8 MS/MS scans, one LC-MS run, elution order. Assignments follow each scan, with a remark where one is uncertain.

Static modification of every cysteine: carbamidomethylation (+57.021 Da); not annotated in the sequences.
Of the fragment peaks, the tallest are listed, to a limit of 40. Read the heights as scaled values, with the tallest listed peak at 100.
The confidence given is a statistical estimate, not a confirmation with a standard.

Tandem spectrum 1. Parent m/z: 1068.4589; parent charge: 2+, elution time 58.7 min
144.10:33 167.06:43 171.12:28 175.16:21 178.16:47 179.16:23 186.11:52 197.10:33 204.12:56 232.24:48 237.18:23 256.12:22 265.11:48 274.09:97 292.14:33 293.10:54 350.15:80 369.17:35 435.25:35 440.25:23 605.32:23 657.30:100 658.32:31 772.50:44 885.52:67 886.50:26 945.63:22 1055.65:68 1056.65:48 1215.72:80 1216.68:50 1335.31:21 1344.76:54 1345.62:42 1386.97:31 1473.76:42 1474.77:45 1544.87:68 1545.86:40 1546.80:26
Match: YEGLEAEECGILDGCAHGR (99%)
Calculated monoisotopic mass: 2134.9048 Da
Share of listed intensity explained: 63%
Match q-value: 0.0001
Stretches of unproven order: Y1-E2, L4-E5, G10-I11, G14-C15
Matched peaks: 175.16: y1; 232.24: y2; 265.11: a2; 293.10: b2; 350.15: b3; 369.17: y3; 440.25: y4; 657.30: y6; 658.32: y6 isotope; 772.50: y7; 885.52: y8; 886.50: y8 isotope; 1055.65: y10; 1056.65: y10 isotope; 1215.72: y11; 1216.68: y11 isotope; 1344.76: y12; 1345.62: y12 isotope; 1473.76: y13; 1474.77: y13 isotope; 1544.87: y14; 1545.86: y14 isotope

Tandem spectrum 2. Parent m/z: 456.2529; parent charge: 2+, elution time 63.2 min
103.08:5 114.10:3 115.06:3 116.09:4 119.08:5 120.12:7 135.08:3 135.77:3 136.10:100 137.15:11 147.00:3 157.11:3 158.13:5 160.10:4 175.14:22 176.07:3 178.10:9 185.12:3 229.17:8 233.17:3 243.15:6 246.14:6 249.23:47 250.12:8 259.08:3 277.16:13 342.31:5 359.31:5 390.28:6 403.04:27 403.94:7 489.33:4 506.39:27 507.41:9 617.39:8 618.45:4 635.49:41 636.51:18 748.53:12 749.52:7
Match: YLEFLAR (99%)
Calculated monoisotopic mass: 910.4913 Da
Share of listed intensity explained: 53%
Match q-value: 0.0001
Stretches of unproven order: none
Matched peaks: 120.12: immonium F; 157.11: y1-H2O; 158.13: y1-NH3; 175.14: y1; 229.17: y2-NH3; 246.14: y2; 249.23: a2; 277.16: b2; 342.31: y3-NH3; 359.31: y3; 489.33: y4-NH3; 506.39: y4; 507.41: y4 isotope; 617.39: y5-H2O; 635.49: y5; 636.51: y5 isotope; 748.53: y6; 749.52: y6 isotope

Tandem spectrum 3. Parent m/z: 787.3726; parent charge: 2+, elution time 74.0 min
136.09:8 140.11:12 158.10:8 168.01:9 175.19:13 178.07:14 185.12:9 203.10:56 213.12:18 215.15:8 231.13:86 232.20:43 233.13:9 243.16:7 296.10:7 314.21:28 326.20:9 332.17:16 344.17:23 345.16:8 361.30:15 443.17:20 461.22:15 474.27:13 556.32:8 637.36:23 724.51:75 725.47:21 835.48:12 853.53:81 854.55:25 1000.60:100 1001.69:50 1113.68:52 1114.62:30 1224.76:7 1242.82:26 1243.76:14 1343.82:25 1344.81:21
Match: TETELFESYIEGR (99%)
Calculated monoisotopic mass: 1572.7308 Da
Share of listed intensity explained: 88%
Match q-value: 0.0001
Stretches of unproven order: T1-E2, E11-G12
Matched peaks: 136.09: immonium Y; 158.10: y1-NH3; 175.19: y1; 203.10: a2; 213.12: b2-H2O; 215.15: y2-NH3; 231.13: b2; 314.21: b3-H2O; 332.17: b3; 344.17: y3-NH3; 361.30: y3; 443.17: b4-H2O; 461.22: b4; 474.27: y4; 556.32: b5-H2O; 637.36: y5; 724.51: y6; 725.47: y6 isotope; 835.48: y7-H2O; 853.53: y7; 854.55: y7 isotope; 1000.60: y8; 1001.69: y8 isotope; 1113.68: y9; 1114.62: y9 isotope; 1224.76: y10-H2O; 1242.82: y10; 1243.76: y10 isotope; 1343.82: y11; 1344.81: y11 isotope

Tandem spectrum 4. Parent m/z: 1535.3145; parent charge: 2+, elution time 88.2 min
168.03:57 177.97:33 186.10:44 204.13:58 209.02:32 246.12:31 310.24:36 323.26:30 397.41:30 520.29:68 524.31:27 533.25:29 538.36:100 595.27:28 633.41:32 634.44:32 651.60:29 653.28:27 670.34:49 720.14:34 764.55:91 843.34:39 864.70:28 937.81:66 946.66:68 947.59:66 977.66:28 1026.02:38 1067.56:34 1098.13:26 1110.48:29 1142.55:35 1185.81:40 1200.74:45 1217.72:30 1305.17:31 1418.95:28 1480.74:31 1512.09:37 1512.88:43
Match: LLSHSLLVTLACHLPNDFTPAVHASLDK (90%)
Calculated monoisotopic mass: 3068.6117 Da
Share of listed intensity explained: 42%
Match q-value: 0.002
Stretches of unproven order: L1-S5, V8-L14, P15-D17, F18-T19, P20-V22, A24-K28
Matched peaks: 520.29: b5-H2O; 533.25: y5; 538.36: b5; 633.41: b6-H2O; 651.60: b6; 653.28: y6-NH3; 670.34: y6; 764.55: b7; 937.81: y9; 946.66: b9-H2O; 1185.81: y11; 1200.74: b22^2; 1512.09: y14

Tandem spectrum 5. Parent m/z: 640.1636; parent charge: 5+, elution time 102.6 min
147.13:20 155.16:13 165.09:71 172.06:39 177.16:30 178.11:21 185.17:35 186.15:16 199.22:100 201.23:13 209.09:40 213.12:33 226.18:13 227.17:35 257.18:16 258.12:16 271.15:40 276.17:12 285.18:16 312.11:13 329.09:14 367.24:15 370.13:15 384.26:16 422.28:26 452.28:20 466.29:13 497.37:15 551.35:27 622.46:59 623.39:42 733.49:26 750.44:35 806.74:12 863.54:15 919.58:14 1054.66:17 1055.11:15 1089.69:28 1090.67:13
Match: LLGNVLVIVLARHFGKEFTPELQAEFQK (90%)
Calculated monoisotopic mass: 3195.7808 Da
Share of listed intensity explained: 43%
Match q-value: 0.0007
Stretches of unproven order: G3-V5, L6-T19, P20-E21, F26-Q27
Matched peaks: 147.13: y1; 199.22: a2; 227.17: b2; 257.18: y2-H2O; 276.17: y4^2; 422.28: y3; 497.37: b5; 551.35: y4; 622.46: y5; 733.49: y6-NH3; 750.44: y6; 863.54: y7; 1054.66: b19^2; 1089.69: y9; 1090.67: y9 isotope

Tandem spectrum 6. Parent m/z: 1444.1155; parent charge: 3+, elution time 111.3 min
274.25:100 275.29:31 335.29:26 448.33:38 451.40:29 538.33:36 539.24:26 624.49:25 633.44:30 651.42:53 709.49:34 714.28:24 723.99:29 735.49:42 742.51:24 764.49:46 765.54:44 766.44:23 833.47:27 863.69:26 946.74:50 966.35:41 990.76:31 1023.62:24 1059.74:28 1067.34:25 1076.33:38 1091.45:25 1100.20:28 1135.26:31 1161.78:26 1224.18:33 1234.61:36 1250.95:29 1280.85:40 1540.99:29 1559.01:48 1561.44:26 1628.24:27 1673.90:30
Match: LLSHSLLVTLACHLPNDFTPAVHASLDKFLANVSTVLTSK (90%)
Calculated monoisotopic mass: 4329.3195 Da
Share of listed intensity explained: 44%
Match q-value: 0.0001
Stretches of unproven order: L1-H4, T9-L14, P15-T19, P20-V22, H23-V33, S34-T35, T38-K40
Matched peaks: 274.25: y5^2; 335.29: y3; 448.33: y4; 451.40: b4; 538.33: b5; 633.44: b6-H2O; 651.42: b6; 735.49: y7; 764.49: b7; 863.69: b8; 966.35: y18^2; 1059.74: b10-H2O; 1067.34: b19^2; 1540.99: b14-H2O; 1559.01: b14

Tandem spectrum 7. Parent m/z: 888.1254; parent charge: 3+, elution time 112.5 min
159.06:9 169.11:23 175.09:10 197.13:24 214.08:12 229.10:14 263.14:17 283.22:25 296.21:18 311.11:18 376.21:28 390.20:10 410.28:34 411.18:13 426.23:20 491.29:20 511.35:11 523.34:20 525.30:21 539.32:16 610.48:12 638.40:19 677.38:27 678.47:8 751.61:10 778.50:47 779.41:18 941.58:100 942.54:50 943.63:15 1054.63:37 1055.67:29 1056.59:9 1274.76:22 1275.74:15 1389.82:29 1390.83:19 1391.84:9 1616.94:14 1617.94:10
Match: LDFYVLPVVNIDGYIYTWTTNR (99%)
Calculated monoisotopic mass: 2661.3479 Da
Share of listed intensity explained: 68%
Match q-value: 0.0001
Stretches of unproven order: L1-D2, P7-V9, N10-I11, G13-Y14, T20-N21
Matched peaks: 159.06: immonium W; 175.09: y1; 229.10: b2; 376.21: b3; 390.20: y3; 491.29: y4; 511.35: a4; 539.32: b4; 610.48: a5; 638.40: b5; 677.38: y5; 678.47: y5 isotope; 751.61: b6; 778.50: y6; 779.41: y6 isotope; 941.58: y7; 942.54: y7 isotope; 1054.63: y8; 1055.67: y8 isotope; 1274.76: y10; 1275.74: y10 isotope; 1389.82: y11; 1390.83: y11 isotope; 1616.94: y13; 1617.94: y13 isotope

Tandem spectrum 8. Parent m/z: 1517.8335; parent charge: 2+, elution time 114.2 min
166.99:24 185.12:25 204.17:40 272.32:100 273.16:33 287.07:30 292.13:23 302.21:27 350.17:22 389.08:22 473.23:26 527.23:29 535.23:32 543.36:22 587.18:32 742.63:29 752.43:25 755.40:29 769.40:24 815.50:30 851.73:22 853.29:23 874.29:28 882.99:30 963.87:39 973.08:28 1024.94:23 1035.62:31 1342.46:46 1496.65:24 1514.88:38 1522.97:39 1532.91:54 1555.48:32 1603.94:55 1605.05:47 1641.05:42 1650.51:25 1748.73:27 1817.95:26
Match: IALFGATGNTGLTTLAQAVQAGYEVTVLVR (60%)
Matched peaks: 185.12: b2; 815.50: y7; 1035.62: y9; 1514.88: y14-H2O; 1532.91: y14; 1603.94: y15; 1605.05: y15 isotope; 1817.95: y17

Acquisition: The digesting enzyme was trypsin. Precursors were fragmented using HCD. Fragment tolerance: 0.5 m/z.